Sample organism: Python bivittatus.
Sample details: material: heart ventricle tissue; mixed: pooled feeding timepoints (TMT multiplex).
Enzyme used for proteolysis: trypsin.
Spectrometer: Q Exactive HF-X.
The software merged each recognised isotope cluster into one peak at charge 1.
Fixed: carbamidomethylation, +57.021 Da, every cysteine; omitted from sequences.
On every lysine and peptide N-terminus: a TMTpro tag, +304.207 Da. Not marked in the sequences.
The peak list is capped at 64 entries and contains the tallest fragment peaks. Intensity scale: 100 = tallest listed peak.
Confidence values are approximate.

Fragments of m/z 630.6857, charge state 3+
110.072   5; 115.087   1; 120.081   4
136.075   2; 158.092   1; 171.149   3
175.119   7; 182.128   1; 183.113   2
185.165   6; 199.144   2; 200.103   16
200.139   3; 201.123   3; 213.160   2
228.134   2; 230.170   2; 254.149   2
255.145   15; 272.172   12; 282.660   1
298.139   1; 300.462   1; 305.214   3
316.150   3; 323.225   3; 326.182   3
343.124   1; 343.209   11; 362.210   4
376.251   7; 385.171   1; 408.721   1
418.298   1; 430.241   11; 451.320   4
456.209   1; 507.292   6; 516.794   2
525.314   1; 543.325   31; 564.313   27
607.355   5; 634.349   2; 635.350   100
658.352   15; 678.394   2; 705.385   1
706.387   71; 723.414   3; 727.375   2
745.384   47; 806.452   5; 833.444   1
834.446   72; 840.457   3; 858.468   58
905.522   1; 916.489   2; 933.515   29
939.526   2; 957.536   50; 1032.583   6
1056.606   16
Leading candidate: AMGAAQVVISDLSAPR
Confidence: 99%
Next best: none found
Modified residues: only the fixed ones
Chemical formula: C75[13C]7H141N21[15N]2O25S
Monoisotopic mass: 1889.0365 Da
From protein: Sorbitol dehydrogenase (SORD, A0A9F5MXA2)
Position in protein: 202-217
Taxon: Python bivittatus
Interpreted peaks:
110.072   5 <unknown>; 115.087   1 <unknown>; 120.081   4 <unknown>
136.075   2 <unknown>; 158.092   1 <y1-17>; 171.149   3 <internal-VV-28>
175.119   7 <y1>; 182.128   1 <unknown>; 183.113   2 <internal-IS-18>
185.165   6 <internal-VI-28>; 199.144   2 <internal-VV>; 200.103   16 <internal-AQ>
200.139   3 <internal-QV-28>; 201.123   3 <internal-IS>; 213.160   2 <internal-VI>
228.134   2 <internal-QV>; 230.170   2 <unknown>; 254.149   2 <unknown>
255.145   15 <y2-17>; 272.172   12 <y2>; 282.660   1 <unknown>
298.139   1 <internal-ISD-18>; 300.462   1 <unknown>; 305.214   3 <cleaved tag>
316.150   3 <internal-ISD>; 323.225   3 <unknown>; 326.182   3 <y3-17>
343.124   1 <unknown>; 343.209   11 <y3>; 362.210   4 <unknown>
376.251   7 <b1>; 385.171   1 <unknown>; 408.721   1 <unknown>
418.298   1 <unknown>; 430.241   11 <y4>; 451.320   4 <unknown>
456.209   1 <unknown>; 507.292   6 <b2>; 516.794   2 <unknown>
525.314   1 <y5-18>; 543.325   31 <y5>; 564.313   27 <b3>
607.355   5 <a4>; 634.349   2 <unknown>; 635.350   100 <b4>
658.352   15 <y6>; 678.394   2 <a5>; 705.385   1 <unknown>
706.387   71 <b5>; 723.414   3 <unknown>; 727.375   2 <y7-18>
745.384   47 <y7>; 806.452   5 <a6>; 833.444   1 <unknown>
834.446   72 <b6>; 840.457   3 <y8-18>; 858.468   58 <y8>
905.522   1 <a7>; 916.489   2 <b7-17>; 933.515   29 <b7>
939.526   2 <y9-18>; 957.536   50 <y9>; 1032.583   6 <b8>
1056.606   16 <y10>